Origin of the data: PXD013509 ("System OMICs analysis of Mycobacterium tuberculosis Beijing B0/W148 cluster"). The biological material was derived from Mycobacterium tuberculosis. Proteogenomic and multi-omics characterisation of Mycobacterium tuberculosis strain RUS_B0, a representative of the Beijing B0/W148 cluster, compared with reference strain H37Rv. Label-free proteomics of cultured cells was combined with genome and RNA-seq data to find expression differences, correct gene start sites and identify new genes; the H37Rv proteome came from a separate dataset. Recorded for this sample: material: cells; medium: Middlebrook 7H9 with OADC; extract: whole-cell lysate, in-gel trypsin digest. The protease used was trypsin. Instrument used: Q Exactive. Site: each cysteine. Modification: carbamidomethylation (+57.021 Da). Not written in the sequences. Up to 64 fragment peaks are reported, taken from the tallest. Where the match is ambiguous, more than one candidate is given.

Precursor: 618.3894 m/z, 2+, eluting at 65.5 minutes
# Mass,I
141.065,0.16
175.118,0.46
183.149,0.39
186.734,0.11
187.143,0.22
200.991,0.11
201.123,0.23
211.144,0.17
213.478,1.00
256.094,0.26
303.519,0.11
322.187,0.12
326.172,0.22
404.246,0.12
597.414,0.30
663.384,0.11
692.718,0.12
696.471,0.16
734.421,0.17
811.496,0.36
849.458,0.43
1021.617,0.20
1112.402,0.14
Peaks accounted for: y1 at 175.118, y5 at 597.414, y6 at 696.471, y7 at 811.496, a2 at 187.143, int. PID at 326.172
Shortlist:
1. ITPIDVPLIVR [probable]
PTMs: none; Calculated mass: 1234.7649 Da; Error: -0.5 ppm; Observed mass: 1234.764 Da; Order not fixed by the main ion series: I1-I4, P7-V10